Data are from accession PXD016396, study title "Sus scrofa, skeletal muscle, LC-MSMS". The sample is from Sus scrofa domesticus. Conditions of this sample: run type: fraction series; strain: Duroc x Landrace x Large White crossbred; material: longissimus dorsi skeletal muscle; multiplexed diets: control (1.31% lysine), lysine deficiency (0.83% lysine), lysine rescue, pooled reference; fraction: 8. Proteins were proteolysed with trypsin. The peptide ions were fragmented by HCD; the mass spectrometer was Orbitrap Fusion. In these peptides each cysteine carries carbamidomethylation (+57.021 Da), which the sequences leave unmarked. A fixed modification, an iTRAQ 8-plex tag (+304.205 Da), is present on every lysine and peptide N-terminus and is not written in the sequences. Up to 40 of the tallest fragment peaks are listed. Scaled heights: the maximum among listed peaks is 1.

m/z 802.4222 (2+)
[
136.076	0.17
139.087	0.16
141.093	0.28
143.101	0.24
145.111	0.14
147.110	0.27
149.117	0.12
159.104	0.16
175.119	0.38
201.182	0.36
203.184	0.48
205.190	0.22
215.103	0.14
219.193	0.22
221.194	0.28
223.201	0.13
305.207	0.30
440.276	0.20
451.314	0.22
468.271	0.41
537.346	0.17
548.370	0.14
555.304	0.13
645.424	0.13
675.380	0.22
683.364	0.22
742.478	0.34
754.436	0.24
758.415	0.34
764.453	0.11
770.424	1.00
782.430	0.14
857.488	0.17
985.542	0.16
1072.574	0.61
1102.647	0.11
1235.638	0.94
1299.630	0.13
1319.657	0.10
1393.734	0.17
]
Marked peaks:
175.119: y1
675.380: y7
468.271: b1
555.304: b2
683.364: b3
782.430: b4
758.415: y8-CH4SO
985.542: y10-CH4SO
1072.574: y11-CH4SO
440.276: a1
754.436: a4
770.424: prec-CH4SO^2
136.076: immonium Y
Leading candidate: YSQVM(ox)GSSGIVR
How sure: 99%
PTMs: oxidation on M5; Molecular formula: C61[13C]7H114N19[15N]O22S; Monoisotopic mass: 1602.8342 Da; Share of listed intensity explained: 40%; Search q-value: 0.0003; Order not fixed by the main ion series: G6-V11